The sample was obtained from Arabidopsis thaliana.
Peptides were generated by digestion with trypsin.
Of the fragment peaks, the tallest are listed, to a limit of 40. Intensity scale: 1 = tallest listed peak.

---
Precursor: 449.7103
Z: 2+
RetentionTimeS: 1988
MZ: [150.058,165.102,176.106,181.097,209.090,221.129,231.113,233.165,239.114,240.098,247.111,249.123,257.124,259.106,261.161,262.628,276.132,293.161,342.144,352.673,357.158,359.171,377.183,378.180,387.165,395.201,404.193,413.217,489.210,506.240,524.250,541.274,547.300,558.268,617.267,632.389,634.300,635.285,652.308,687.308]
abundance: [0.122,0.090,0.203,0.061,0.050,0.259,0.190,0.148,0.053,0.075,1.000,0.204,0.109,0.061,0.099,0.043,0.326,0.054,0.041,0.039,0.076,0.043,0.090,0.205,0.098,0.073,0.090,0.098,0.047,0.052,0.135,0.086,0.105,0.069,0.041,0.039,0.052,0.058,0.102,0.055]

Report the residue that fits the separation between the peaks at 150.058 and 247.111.
Gap of 97.053 observed, consistent with residue mass 97.053 for proline (P).

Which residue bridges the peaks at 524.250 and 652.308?
The gap is 128.058, which matches glutamine (Q), residue mass 128.059.

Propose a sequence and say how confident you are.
{"FTFQQPM": "95%"}

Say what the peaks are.
- 150.06: y1
- 221.13: a2
- 231.11: b2-H2O
- 247.11: y2
- 249.12: b2
- 257.12: QQ internal
- 276.13: FQ internal
- 357.16: y3-H2O
- 359.17: TFQ-H2O internal
- 377.18: TFQ internal
- 378.18: b3-H2O
- 404.19: FQQ internal
- 506.24: b4-H2O
- 524.25: b4
- 634.30: b5-H2O
- 635.29: b5-NH3
- 652.31: b5

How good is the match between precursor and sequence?
With a calculated m/z of 449.7100, the error comes to +0.6 ppm.

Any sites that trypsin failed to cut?
No missed cleavages.